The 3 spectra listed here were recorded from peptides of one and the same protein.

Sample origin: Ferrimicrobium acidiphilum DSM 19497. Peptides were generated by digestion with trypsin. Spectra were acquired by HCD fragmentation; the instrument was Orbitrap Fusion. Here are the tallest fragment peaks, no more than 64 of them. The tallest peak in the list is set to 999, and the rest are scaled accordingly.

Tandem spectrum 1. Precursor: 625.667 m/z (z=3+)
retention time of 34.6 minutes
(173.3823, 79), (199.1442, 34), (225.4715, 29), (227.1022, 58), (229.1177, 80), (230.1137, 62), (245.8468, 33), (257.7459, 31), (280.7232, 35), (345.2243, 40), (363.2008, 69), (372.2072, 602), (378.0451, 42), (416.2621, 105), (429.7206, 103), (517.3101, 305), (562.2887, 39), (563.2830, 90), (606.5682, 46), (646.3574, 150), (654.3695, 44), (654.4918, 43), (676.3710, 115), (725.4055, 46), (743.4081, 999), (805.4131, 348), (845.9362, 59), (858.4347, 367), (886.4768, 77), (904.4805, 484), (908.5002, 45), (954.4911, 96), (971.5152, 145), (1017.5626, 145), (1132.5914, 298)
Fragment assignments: 345.22 -> y3 +AVR, 416.26 -> y4 +A, 517.31 -> y5 +T, 646.36 -> y6 +E, 743.41 -> y7 +P, 372.21 -> y7(2+), 858.43 -> y8 +D, 429.72 -> y8(2+), 971.52 -> y9 +L, 563.28 -> b5, 676.37 -> b6 +L, 805.41 -> b7 +E, 904.48 -> b8 +V, 1017.56 -> b9 +L, 1132.59 -> b10 +D, 363.20 -> y7-H2O(2+), 954.49 -> y9-NH3, 886.48 -> b8-H2O, 227.10 -> internal-PE, 229.12 -> internal-EV
Possible sequences:
#1 SKAFELEVLDPETAAVR (prob. 99%)

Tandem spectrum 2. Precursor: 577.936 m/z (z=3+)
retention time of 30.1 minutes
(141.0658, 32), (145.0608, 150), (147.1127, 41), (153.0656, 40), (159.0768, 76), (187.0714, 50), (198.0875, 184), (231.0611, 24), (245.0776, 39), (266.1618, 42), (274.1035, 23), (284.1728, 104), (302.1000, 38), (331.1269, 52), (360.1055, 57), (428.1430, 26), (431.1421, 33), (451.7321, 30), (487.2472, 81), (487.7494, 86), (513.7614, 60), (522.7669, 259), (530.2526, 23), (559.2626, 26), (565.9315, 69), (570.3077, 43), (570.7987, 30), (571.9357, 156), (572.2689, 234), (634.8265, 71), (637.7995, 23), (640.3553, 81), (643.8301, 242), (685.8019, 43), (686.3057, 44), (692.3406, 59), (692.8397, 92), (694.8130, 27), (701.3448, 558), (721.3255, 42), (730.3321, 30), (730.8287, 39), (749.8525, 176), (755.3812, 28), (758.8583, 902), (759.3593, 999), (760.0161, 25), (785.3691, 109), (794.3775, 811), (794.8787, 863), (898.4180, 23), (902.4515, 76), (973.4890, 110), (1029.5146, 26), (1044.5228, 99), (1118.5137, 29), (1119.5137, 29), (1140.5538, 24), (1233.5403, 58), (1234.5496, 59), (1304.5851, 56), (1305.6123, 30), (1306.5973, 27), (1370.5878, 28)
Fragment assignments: 147.11 -> y1 +K, 284.17 -> y2 +H, 640.36 -> y5 +RAE, 755.38 -> y6 +D, 902.45 -> y7 +F, 451.73 -> y7(2+), 973.49 -> y8 +A, 487.25 -> y8(2+), 1044.52 -> y9 +A, 522.77 -> y9(2+), 643.83 -> y11(2+) +EL, 701.34 -> y12(2+) +D, 758.86 -> y13(2+) +D, 794.38 -> y14(2+) +A, 145.06 -> b2 +GS, 331.13 -> b4 +AD, 266.16 -> y2-H2O, 513.76 -> y9-H2O(2+), 570.31 -> y10-H2O(2+), 570.80 -> y10-NH3(2+), 634.83 -> y11-H2O(2+), 692.34 -> y12-H2O(2+), 749.85 -> y13-H2O(2+), 785.37 -> y14-H2O(2+), 198.09 -> b3-H2O, 428.14 -> b5-H2O, 571.94 -> precursor-H2O(3+), 141.07 -> internal-SA-H2O, 159.08 -> internal-SA, 187.07 -> internal-AD, 231.06 -> internal-DD, 245.08 -> internal-DE, 274.10 -> internal-SAD, 302.10 -> internal-ADD, 360.11 -> internal-DDE, 431.14 -> internal-ADDE, 487.75 -> y8(2+) isotope, 572.27 -> precursor-H2O(3+) isotope, 692.84 -> y12-H2O(2+) isotope, 759.36 -> y13(2+) isotope, 794.88 -> y14(2+) isotope
Possible sequences:
#1 GSADDELAAFDRAEHK (prob. 99%)

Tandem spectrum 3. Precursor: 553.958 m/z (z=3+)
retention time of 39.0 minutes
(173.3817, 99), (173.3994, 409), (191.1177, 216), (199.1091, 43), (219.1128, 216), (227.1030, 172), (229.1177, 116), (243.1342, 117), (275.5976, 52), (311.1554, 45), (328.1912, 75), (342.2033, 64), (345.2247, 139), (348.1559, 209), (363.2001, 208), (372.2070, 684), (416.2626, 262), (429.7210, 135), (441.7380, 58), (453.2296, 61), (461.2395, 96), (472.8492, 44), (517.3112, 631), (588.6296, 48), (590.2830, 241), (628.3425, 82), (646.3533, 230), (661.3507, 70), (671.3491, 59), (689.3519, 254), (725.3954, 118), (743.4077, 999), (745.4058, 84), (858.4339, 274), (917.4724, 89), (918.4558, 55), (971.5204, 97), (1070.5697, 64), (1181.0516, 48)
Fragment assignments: 345.22 -> y3 +AVR, 416.26 -> y4 +A, 517.31 -> y5 +T, 646.35 -> y6 +E, 743.41 -> y7 +P, 372.21 -> y7(2+), 858.43 -> y8 +D, 429.72 -> y8(2+), 971.52 -> y9 +L, 219.11 -> b2 +AF, 348.16 -> b3 +E, 461.24 -> b4 +L, 590.28 -> b5 +E, 689.35 -> b6 +V, 917.47 -> b8 +LD, 628.34 -> y6-H2O, 725.40 -> y7-H2O, 363.20 -> y7-H2O(2+), 191.12 -> a2, 199.11 -> internal-PE-CO, 227.10 -> internal-PE, 229.12 -> internal-EV, 243.13 -> internal-EL, 342.20 -> internal-LEV
Possible sequences:
#1 AFELEVLDPETAAVR (prob. 99%)

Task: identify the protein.
Ribosome hibernation promoting factor (hpf, A0A0D8FUW9).

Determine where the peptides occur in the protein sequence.
GSADDELAAFDRAEHK (70-85), SKAFELEVLDPETAAVR (125-141), AFELEVLDPETAAVR (127-141).

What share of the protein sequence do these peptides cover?
Covered: 33 of 183 residues = 18%.